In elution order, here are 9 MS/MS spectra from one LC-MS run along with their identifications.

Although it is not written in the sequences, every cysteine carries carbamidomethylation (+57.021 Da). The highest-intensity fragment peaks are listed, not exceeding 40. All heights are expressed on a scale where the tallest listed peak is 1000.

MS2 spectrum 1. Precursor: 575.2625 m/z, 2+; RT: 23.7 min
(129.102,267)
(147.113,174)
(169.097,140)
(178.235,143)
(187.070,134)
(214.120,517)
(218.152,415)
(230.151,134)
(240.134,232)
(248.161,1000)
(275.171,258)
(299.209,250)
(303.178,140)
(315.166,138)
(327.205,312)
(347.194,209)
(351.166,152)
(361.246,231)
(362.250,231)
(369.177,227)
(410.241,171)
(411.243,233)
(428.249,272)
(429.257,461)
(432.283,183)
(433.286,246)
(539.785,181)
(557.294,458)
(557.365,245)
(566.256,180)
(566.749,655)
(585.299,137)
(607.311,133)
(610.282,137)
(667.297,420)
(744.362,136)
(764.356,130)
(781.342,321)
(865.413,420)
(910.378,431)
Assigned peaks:
y2 303.178
y4 610.282
y5 667.297
y6 781.342
y7 910.378
b2 240.134
b3 369.177
b3-H2O 351.166
p-H2O++ 566.256
p-NH3++ 566.749
Best candidate: (-17.03)-QKENGCFQR
Posterior probability: 0.99
Chemical formula: C47H72N16O16S
Observed mass: 1148.510 Da

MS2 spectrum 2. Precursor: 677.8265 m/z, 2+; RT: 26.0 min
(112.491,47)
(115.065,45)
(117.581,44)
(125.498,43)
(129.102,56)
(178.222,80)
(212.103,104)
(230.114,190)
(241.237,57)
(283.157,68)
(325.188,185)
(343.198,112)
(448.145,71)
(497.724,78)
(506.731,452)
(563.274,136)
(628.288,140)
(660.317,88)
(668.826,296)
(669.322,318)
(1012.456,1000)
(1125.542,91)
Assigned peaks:
y5 628.288
y9 1012.456
y9++ 506.731
y10 1125.542
y10++ 563.274
b2 230.114
b3 343.198
y1-H2O 129.102
y9-H2O++ 497.724
b2-H2O 212.103
b3-H2O 325.188
p-H2O++ 668.826
p-H2O++ isotope 669.322
Best candidate: QTLPGTEPCHSK
Posterior probability: 0.90
Chemical formula: C56H91N17O20S
Observed mass: 1353.638 Da

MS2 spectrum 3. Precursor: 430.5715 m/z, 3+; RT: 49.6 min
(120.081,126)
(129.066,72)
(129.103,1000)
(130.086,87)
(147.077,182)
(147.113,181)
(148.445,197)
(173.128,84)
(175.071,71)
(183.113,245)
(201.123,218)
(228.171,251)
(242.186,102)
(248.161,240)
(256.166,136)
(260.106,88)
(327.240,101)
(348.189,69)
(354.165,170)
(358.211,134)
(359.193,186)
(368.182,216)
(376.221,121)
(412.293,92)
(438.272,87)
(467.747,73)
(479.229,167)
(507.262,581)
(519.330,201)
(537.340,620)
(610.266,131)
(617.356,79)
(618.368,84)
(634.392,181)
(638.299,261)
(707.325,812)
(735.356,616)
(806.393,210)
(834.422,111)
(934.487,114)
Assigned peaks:
y1 147.113
y2 248.161
y3 376.221
y4 507.262
y5 638.299
y6 735.356
y6++ 368.182
y7 834.422
y1-H2O 129.103
y1-NH3 130.086
y3-H2O 358.211
y3-NH3 359.193
b4-H2O 438.272
b5-H2O 537.340
b6-H2O 634.392
a2 201.123
internal-VK 228.171
internal-MQ 260.106
internal-VVK 327.240
Best candidate: EVVKVPMMQTK
Posterior probability: 0.99
Chemical formula: C56H100N14O16S2
Observed mass: 1288.693 Da

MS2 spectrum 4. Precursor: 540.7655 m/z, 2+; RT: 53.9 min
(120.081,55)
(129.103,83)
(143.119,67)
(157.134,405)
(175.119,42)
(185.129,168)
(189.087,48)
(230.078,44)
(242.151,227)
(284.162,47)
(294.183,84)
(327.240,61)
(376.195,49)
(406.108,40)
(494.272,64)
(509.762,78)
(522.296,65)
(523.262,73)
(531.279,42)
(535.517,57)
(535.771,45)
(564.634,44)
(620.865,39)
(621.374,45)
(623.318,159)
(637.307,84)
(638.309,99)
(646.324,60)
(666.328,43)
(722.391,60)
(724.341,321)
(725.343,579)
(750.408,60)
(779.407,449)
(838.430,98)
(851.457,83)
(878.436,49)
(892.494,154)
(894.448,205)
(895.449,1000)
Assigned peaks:
y2 294.183
y4 522.296
y6 750.408
y7 851.457
b2 230.078
y1-H2O 129.103
imm F 120.081
Best candidate: DNTDLVEFK
Posterior probability: 0.90
Chemical formula: C47H73N11O18
Observed mass: 1079.516 Da
Likely also present: ALGLSNFNSR/2 at m/z 539.79, with y1 175.119, b2 185.129, b3 242.151, y3 376.195, y4 523.262, y5 637.307, y6 724.341, y8 894.448

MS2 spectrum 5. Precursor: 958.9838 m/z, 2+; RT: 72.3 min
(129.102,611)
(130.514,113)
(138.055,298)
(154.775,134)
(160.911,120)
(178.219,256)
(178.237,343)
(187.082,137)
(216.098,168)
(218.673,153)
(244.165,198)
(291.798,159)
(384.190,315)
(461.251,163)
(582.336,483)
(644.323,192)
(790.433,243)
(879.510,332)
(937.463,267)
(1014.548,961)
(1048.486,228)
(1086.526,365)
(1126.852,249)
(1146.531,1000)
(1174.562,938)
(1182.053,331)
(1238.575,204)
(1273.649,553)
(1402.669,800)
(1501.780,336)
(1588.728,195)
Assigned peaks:
y3 461.251
y9 1014.548
y10 1174.562
y11 1273.649
y12 1402.669
b3 216.098
b7 644.323
y1-H2O 129.102
Best candidate: TGGLSVEVCGPALSQQWK
Posterior probability: 0.90
Chemical formula: C83H133N23O27S
Observed mass: 1915.953 Da

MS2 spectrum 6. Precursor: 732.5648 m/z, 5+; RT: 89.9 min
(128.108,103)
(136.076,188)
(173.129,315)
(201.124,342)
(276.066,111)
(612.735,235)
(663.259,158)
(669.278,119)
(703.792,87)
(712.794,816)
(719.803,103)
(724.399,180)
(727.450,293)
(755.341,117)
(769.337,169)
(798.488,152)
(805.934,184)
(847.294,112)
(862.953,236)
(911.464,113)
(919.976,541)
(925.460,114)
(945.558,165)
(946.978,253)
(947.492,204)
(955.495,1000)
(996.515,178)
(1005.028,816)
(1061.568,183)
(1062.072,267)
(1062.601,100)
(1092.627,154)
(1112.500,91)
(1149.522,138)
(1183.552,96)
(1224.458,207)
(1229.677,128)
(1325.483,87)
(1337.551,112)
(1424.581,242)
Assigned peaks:
y6 727.450
y7 798.488
y8 945.558
y9 1092.627
y10 1229.677
y12++ 724.399
y13++ 805.934
y14++ 862.953
y15++ 919.976
y16++ 955.495
y17++ 1005.028
y18++ 1061.568
b2 201.124
b10 1149.522
b12 1424.581
b12++ 712.794
b13++ 769.337
y15-NH3++ 911.464
y16-NH3++ 946.978
y17-NH3++ 996.515
b12-H2O++ 703.792
a2 173.129
internal-CD 276.066
imm Y 136.076
y18++ isotope 1062.072
Best candidate: VTYDVNRDDACDLLVANNYFAHFFAPQNLKK
Posterior probability: 0.99
Chemical formula: C165H244N44O49S
Observed mass: 3657.788 Da

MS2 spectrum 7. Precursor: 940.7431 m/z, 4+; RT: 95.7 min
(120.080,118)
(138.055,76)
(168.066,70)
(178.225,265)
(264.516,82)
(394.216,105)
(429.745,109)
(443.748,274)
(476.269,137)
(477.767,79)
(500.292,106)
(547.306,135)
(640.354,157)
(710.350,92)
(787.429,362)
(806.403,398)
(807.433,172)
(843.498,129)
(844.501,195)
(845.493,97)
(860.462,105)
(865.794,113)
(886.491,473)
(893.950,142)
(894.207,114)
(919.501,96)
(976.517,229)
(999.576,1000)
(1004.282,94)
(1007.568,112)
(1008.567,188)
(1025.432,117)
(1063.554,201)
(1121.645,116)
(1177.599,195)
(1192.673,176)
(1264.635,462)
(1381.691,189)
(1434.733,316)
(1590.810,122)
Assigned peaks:
y4 476.269
y5 547.306
y7 806.403
y8 919.501
y9 976.517
y10 1063.554
y11 1177.599
y12 1264.635
y14 1434.733
y16 1590.810
b5 640.354
b6 787.429
b6++ 394.216
b7 886.491
b7++ 443.748
b8 999.576
b8++ 500.292
b14++ 807.433
imm F 120.080
Best candidate: RNQLQFVLPDSLTTWEIQGVGISNSGICVADTLK
Posterior probability: 0.90
Chemical formula: C165H267N45O53S
Observed mass: 3758.943 Da

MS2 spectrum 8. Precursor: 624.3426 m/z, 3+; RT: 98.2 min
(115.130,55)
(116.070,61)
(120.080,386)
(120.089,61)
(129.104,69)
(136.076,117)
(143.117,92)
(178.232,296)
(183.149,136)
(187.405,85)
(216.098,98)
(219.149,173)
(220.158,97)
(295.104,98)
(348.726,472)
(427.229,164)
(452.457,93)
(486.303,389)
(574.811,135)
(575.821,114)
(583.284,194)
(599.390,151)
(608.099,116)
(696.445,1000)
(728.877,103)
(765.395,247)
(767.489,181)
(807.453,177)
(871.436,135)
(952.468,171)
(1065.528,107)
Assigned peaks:
y4 486.303
y5 599.390
y6 696.445
y6++ 348.726
y7 767.489
b5 583.284
b7-H2O 765.395
internal-QS 216.098
imm F 120.080
Best candidate: (-17.03)-QPFVQSLSSFAPITLPR
Posterior probability: 0.90
Chemical formula: C88H135N21O24
Observed mass: 1870.006 Da

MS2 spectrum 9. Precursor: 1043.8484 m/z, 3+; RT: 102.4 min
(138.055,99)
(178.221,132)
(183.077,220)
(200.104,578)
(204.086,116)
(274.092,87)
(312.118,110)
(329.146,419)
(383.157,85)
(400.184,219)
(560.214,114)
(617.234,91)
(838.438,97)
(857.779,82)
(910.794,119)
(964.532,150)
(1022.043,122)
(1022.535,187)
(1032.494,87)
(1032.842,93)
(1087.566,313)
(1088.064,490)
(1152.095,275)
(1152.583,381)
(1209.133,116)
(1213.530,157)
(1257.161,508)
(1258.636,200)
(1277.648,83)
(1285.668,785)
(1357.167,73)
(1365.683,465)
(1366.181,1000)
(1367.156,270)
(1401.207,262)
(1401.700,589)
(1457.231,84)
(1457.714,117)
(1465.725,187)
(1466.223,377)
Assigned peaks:
y17++ 964.532
y18++ 1022.043
y19++ 1087.566
y20++ 1152.095
y22++ 1257.161
y23++ 1285.668
y24++ 1365.683
y25++ 1401.207
y26++ 1465.725
b2 200.104
b3 329.146
b4 400.184
b5 560.214
b6 617.234
y24-NH3++ 1357.167
b2-NH3 183.077
b3-NH3 312.118
b4-NH3 383.157
y18++ isotope 1022.535
y19++ isotope 1088.064
y24++ isotope 1366.181
y25++ isotope 1401.700
y26++ isotope 1466.223
Best candidate: AQEACGPLEMDSALSVVQNLERDLQEVK
Posterior probability: 0.90
Chemical formula: C130H217N37O48S2
Observed mass: 3128.523 Da

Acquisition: enzyme=trypsin. Run on Orbitrap Fusion Lumos, fragmented with HCD.